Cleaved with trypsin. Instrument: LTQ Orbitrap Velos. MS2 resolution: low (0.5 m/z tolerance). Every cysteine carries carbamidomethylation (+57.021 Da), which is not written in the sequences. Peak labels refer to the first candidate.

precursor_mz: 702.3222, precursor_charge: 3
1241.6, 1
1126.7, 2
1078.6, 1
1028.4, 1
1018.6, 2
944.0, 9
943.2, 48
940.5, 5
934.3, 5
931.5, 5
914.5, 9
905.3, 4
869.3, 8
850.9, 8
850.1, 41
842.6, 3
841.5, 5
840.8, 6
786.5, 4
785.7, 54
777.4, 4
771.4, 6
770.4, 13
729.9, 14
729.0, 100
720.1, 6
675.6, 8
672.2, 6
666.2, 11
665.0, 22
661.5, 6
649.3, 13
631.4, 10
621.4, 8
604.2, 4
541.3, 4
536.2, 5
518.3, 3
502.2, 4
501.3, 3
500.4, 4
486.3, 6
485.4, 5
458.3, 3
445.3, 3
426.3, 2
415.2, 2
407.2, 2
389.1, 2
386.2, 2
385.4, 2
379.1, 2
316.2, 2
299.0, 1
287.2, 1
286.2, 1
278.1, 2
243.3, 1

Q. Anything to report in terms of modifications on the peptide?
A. No modifications to list.

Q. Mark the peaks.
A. 426.3: y3, 541.3: y4, 770.4: y7, 869.3: y8, 940.5: y9, 1126.7: y11, 1241.6: y12, 621.4: y12 2+, 665.0: y13 2+, 729.0: y15 2+, 785.7: y16 2+, 850.1: y17 2+, 914.5: y18 2+, 943.2: y19 2+, 278.1: b3, 407.2: b4, 536.2: b5, 649.3: b6, 777.4: b8, 631.4: b6-H2O, 771.4: y7 iso1

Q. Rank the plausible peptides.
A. GYGEELGASDSVAVGTADHNR
Match confidence: confident
Next best: none

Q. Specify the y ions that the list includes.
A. y3, y4, y7, y8, y9, y11, y12, y13, y15, y16, y17, y18 and y19.